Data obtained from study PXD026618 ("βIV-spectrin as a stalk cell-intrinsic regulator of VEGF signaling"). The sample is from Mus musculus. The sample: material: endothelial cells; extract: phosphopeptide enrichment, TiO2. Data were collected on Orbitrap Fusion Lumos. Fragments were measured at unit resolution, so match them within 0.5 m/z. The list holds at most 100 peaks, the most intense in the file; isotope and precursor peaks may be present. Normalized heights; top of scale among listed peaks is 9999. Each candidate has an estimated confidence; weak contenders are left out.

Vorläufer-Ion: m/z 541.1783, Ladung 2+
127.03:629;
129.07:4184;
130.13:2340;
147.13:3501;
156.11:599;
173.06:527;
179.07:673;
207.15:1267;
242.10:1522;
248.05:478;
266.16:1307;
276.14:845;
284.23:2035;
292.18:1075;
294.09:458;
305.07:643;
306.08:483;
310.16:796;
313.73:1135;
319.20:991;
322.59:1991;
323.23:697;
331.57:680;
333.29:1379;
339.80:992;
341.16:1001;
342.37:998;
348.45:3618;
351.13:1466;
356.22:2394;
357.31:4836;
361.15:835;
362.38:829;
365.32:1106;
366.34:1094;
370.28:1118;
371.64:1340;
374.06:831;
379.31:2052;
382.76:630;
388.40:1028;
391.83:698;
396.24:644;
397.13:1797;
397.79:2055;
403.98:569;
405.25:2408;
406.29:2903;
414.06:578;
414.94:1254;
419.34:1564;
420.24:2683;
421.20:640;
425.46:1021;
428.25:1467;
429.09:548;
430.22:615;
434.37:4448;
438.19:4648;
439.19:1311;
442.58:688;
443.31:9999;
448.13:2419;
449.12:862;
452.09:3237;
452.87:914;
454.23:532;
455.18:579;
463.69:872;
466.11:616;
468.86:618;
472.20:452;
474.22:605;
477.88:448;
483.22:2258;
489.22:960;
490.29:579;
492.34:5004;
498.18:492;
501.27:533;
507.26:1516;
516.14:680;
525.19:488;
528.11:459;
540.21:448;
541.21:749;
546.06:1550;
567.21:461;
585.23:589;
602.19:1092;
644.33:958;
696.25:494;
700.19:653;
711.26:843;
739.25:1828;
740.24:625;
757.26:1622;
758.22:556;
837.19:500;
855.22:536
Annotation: 147.13 = y_1 +K, 284.23 = y_2 +H, 341.16 = y_3 +G, 438.19 = y_4 +P, 173.06 = b_2 +GD, 129.07 = y_1-H2O, 266.16 = y_2-H2O, 507.26 = y_5-H3PO4, 644.33 = y_6-H3PO4, 242.10 = b_3-H3PO4, 546.06 = b_5-H3PO4, 700.19 = b_7-H3PO4, 837.19 = b_8-H3PO4, 419.34 = b_8-H3PO4++, 492.34 = precursor-H3PO4++, 439.19 = y_4 M+1
Peptide candidates:
* GDS[Phospho]HS[Phospho]PGHK: 99%
Theoretical neutral mass: 1080.3427 Da; Error: -0.6 ppm; Matched intensity: 23%; Protein match: Serine/arginine repetitive matrix protein 2 (Srrm2, Q8BTI8); Order not fixed by the main ion series: G1-D2, S3-S5